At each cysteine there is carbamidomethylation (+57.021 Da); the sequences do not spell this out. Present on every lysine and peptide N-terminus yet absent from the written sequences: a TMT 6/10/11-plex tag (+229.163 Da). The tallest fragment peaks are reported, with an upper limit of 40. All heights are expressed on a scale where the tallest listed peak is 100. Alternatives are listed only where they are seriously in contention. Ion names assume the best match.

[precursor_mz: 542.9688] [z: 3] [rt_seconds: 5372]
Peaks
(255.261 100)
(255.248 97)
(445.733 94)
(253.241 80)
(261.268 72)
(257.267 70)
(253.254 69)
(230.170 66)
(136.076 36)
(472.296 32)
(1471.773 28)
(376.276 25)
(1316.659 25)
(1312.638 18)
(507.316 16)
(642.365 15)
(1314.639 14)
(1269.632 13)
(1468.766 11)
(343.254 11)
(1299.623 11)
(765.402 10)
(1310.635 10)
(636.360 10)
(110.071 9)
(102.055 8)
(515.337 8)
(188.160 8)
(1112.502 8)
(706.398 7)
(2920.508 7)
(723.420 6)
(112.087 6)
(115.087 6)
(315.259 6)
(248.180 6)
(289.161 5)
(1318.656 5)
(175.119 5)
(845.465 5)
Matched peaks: y(1) +K (376.276), y(2) +M (507.316), y(3) +E (636.360), y(4) +E (765.402), b(1) +L (343.254), b(2) +E (472.296), b(4) +AY (706.398), b(5)-NH3 (845.465), a(1) (315.259), a(3) (515.337), immonium E (102.055), immonium R-NH3 (112.087), immonium Y (136.076), cleaved tag (230.170)
Likeliest peptide: LEAYREEMK
Chance of being right: 99%
Share of listed intensity explained: 24%
Bonds covered: 7 of 8
Protein match: HMG box domain-containing protein (MGAL_10B020397, A0A8B6ENN9)
Residues: 115-123
Species: Mytilus galloprovincialis
Measured neutral mass: 1625.885 Da
Order taken from the database: A3-Y4

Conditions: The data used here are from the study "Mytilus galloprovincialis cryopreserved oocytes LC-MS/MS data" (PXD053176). Organism of origin: Mytilus galloprovincialis. Recorded for this sample: material: oocytes; multiplexed conditions: seawater control, DMSO 1.5 M, ethylene glycol 1.5 M, each cryoprotectant with flash freezing or monitored slow freezing; fraction: 4. Proteins were proteolysed with trypsin. The mass spectrometer used for acquisition was LTQ Orbitrap Elite.